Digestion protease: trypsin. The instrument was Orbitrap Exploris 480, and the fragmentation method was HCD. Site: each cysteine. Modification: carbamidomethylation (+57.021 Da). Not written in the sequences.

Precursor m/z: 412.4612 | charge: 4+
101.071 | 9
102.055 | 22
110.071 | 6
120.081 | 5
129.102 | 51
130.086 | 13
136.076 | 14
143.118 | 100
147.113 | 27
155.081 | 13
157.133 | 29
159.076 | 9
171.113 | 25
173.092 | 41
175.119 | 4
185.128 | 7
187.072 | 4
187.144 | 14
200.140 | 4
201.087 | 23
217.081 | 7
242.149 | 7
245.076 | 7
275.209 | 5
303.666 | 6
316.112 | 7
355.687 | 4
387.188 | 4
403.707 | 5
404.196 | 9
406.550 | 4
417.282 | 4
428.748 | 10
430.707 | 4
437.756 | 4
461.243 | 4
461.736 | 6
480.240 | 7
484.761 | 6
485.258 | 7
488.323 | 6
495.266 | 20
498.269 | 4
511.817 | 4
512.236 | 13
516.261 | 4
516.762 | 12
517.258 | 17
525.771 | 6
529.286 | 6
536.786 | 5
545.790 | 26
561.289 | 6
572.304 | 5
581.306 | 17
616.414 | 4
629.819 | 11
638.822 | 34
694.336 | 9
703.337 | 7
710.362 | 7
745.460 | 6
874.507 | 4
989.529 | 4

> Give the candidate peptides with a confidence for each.
GLAEDATDEEKAAAKK
Reliability: confident
Not ruled out: nothing close

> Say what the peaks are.
143.118 = a2, 129.102 = y1-H2O, 173.092 = int(AT), 638.822 = y12++, 157.133 = int(LA-CO), 147.113 = y1, 545.790 = y10++, 171.113 = b2, 201.087 = int(AE), 102.055 = E immonium, 495.266 = y9++, 581.306 = y11++, 130.086 = y1-NH3, 155.081 = int(AT-H2O), 629.819 = y12-H2O++, 428.748 = y8-H2O++, 694.336 = y13-H2O++, 159.076 = int(DA-CO), 217.081 = int(TD), 185.128 = int(LA), 316.112 = int(AED), 242.149 = b3, 245.076 = int(ED), 703.337 = y13++, 488.323 = y5, 745.460 = y7, 572.304 = y11-H2O++, 275.209 = y2, 536.786 = y10-H2O++, 616.414 = y6, 437.756 = y8++, 200.140 = int(KA), 989.529 = y9, 874.507 = y8, 417.282 = y4, 187.072 = int(DA), 387.188 = int(EEK)

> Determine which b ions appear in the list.
b2 and b3.